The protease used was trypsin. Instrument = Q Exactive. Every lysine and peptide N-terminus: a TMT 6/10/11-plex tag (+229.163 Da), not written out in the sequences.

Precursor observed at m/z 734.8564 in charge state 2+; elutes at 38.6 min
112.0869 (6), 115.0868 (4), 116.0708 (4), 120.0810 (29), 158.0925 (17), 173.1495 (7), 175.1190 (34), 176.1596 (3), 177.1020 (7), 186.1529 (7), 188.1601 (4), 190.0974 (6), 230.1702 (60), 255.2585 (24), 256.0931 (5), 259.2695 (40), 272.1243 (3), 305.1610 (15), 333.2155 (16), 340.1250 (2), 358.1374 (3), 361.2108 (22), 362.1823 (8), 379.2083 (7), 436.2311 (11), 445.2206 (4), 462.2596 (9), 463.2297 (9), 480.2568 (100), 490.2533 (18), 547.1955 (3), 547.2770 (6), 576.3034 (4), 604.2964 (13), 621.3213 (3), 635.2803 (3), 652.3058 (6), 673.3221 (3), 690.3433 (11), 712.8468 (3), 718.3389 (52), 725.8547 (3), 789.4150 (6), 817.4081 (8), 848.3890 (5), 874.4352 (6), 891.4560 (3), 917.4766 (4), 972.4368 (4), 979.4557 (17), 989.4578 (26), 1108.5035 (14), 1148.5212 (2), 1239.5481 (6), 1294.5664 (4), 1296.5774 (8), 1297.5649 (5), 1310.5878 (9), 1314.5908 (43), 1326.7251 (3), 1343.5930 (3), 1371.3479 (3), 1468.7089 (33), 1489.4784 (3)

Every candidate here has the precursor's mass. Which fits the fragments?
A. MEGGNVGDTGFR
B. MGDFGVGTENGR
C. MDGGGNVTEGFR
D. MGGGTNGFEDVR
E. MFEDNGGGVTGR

MEGGNVGDTGFR, option A. Ion types: b and y; matched: 14 for A, 3 for B, 4 for C, 3 for D and 3 for E.

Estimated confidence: very strong, 99%
Interpreted peaks:
- imm R-NH3, 112.0869
- imm F, 120.0810
- y1-NH3, 158.0925
- y1, 175.1190
- tag ion, 230.1702
- int(VGD), 272.1243
- y2-NH3, 305.1610
- a1, 333.2155
- int(EGGN), 358.1374
- b1, 361.2108
- y3-NH3, 362.1823
- y3, 379.2083
- a2, 462.2596
- y4-NH3, 463.2297
- y4, 480.2568
- b2, 490.2533
- b3, 547.2770
- a4, 576.3034
- b4, 604.2964
- y6-NH3, 635.2803
- y6, 652.3058
- a5, 690.3433
- b5, 718.3389
- precursor-H2O++, 725.8547
- a6, 789.4150
- b6, 817.4081
- y8-NH3, 848.3890
- b7, 874.4352
- b8-NH3, 972.4368
- y10, 979.4557
- b8, 989.4578
- y11, 1108.5035
- precursor, 1468.7089